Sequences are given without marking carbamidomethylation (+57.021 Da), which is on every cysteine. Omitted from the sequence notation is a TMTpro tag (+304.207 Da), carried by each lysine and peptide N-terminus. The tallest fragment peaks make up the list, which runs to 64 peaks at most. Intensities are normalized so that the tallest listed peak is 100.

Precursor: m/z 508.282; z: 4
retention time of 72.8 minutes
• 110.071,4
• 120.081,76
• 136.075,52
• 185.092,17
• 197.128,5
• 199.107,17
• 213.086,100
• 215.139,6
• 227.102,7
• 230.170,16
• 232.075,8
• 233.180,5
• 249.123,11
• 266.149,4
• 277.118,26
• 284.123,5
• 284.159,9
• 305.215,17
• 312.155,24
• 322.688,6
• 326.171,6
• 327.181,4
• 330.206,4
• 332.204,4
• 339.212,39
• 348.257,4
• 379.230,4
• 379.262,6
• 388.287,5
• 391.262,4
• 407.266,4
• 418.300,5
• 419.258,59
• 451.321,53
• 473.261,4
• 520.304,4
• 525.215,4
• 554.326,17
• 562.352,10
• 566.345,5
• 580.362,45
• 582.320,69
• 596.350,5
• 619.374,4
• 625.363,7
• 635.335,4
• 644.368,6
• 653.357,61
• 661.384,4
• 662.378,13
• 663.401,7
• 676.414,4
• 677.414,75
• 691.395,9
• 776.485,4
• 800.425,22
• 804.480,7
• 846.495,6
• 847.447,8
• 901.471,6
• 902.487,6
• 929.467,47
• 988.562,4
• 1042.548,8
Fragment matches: 120.08 Imm-F | 136.08 Imm-Y | 185.09 internal-PD-CO | 197.13 internal-VP | 199.11 internal-PE-CO | 213.09 internal-PD | 227.10 internal-PE | 249.12 internal-FE-CO | 277.12 internal-FE | 305.22 tag ion | 312.16 internal-PDV | 326.17 internal-IPD | 330.21 y3-H2O++ | 339.21 y3++ | 391.26 a1 | 419.26 b1 | 451.32 y1 | 554.33 a2 | 562.35 y2-H2O | 580.36 y2 | 582.32 b2 | 625.36 a3 | 653.36 b3 | 677.41 y3 | 776.49 y4 | 800.43 b4 | 901.47 a5 | 929.47 b5 | 988.56 y6 | 1042.55 b6
ID: NYAFEIPDVPEK 99%
Mods: only the fixed ones
Calculated mass: 2029.1017 Da
Explained intensity: 82%
Bonds covered: 10 of 11
From protein: DNA polymerase alpha catalytic subunit (POLA1, P09884)
Location: 438-449
Residues the ladder does not order: P7-D8

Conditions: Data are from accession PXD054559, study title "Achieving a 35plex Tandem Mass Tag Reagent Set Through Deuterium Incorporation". Sample source (organism): Homo sapiens. Conditions of this sample: material: cells. Digestion of the proteins employed trypsin. Fragmented by HCD.